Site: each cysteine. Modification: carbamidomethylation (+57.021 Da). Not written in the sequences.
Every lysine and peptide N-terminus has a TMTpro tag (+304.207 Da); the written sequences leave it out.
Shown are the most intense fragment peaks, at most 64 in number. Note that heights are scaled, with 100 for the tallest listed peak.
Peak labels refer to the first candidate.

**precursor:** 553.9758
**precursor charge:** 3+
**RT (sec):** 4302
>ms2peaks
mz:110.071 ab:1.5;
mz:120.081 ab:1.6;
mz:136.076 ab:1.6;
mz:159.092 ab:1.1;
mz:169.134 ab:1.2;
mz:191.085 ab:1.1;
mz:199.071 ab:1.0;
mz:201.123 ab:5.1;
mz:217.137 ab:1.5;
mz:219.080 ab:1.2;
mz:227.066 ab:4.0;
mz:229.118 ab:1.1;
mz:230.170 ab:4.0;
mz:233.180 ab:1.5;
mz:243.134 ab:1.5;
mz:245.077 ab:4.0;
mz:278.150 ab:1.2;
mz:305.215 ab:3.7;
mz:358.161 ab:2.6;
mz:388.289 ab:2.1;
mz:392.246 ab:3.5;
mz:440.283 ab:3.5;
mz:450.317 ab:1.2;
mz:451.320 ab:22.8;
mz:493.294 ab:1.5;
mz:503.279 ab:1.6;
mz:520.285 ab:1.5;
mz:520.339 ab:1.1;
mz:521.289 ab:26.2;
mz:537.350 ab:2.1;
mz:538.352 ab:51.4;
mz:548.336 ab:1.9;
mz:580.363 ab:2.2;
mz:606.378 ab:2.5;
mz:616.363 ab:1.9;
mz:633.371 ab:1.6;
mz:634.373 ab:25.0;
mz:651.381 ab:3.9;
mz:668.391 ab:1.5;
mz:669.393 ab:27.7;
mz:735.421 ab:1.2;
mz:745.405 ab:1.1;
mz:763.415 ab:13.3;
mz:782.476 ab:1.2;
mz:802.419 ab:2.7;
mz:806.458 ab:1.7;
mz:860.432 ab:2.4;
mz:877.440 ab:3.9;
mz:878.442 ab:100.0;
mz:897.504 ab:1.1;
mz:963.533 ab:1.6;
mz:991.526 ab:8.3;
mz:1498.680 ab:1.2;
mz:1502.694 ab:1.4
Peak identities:
451.320 → y1 +K
538.352 → y2 +S
669.393 → y3 +M
782.476 → y4 +I
897.504 → y5 +D
392.246 → b1 +S
521.289 → b2 +E
634.373 → b3 +L
763.415 → b4 +E
878.442 → b5 +D
991.526 → b6 +I
520.339 → y2-H2O
651.381 → y3-H2O
503.279 → b2-H2O
616.363 → b3-H2O
745.405 → b4-H2O
860.432 → b5-H2O
493.294 → a2
606.378 → a3
735.421 → a4
963.533 → a6
191.085 → int. MS-CO
201.123 → int. DI-CO
219.080 → int. MS
227.066 → int. ED-H2O
229.118 → int. DI
243.134 → int. EL
245.077 → int. ED
358.161 → int. LED
305.215 → cleaved tag
Assignment: SELEDIMSK (very high, 99%)
PTMs: only the fixed ones
Molecular formula: C59[13C]14H124N12[15N]4O24S
Matched intensity: 88%
Bond coverage: 8 of 8
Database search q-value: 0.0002
Observed mass: 1658.906 Da

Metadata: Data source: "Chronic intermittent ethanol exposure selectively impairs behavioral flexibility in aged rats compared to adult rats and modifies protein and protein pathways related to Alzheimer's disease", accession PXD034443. The sample was obtained from Rattus norvegicus. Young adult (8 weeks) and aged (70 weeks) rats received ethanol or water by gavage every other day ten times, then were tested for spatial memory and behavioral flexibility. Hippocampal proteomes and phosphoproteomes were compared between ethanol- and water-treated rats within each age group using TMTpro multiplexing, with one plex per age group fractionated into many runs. Experimental condition: material: hippocampus; time: young adult (8 weeks old at start); tmt mix: ethanol gavage and water gavage rats; fraction: 22. Proteins were subjected to digestion with trypsin. What were the spectra measured on? Q Exactive HF.